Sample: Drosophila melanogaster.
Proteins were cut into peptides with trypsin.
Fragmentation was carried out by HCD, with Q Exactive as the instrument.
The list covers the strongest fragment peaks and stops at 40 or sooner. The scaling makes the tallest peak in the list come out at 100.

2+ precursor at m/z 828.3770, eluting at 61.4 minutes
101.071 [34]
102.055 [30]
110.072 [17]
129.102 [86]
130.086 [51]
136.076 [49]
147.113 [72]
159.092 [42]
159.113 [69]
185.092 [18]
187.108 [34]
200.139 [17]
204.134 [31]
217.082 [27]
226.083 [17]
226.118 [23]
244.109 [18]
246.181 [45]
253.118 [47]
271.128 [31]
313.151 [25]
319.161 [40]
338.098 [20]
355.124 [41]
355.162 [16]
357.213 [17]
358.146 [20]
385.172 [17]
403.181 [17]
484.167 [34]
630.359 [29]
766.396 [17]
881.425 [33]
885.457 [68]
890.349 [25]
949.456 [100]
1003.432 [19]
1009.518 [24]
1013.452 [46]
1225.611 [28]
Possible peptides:
1) [Gln->pyro-Glu]-QNEEYKDLYDEVK (0.99)
Chemical formula: C73H106N16O28
Precursor mass error: +1.9 ppm
Explained intensity: 44%
Bond coverage: 9 of 12
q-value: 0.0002
Source protein: H/ACA ribonucleoprotein complex subunit 2 (NHP2, Q9V3U2)
Location: 138-150
Observed mass: 1654.739 Da
Order not fixed by the main ion series: Q1-N2, Y9-E11
Assigned peaks:
147.113  y1
246.181  y2
766.396  y6
881.425  y7
1009.518  y8
226.083  b2
355.124  b3
484.167  b4
890.349  b7
1003.432  b8
129.102  y1-H2O
130.086  y1-NH3
357.213  y3-H2O
338.098  b3-NH3
101.071  immonium Q
102.055  immonium E
136.076  immonium Y